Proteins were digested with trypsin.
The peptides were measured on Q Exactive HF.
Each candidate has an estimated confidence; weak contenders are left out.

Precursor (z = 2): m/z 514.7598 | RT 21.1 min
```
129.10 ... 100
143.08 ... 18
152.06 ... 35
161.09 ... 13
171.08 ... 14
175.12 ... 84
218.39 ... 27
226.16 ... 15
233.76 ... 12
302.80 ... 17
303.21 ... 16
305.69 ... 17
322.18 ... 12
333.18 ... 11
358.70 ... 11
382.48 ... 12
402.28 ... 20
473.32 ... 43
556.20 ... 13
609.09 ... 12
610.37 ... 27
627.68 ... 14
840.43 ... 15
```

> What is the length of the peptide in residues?
Number of residues: 9.

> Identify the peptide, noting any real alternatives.
STDDHAVKR
Reliability: 0.99
Other candidates: none close

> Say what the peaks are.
{"161.09": "a2", "171.08": "b2-H2O", "175.12": "y1", "303.21": "y2", "305.69": "y5²⁺", "402.28": "y3", "473.32": "y4", "556.20": "b5", "840.43": "y7"}

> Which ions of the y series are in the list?
y1, y2, y3, y4, y5 and y7.

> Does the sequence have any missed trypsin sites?
1: after K8.

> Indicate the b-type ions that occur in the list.
b5.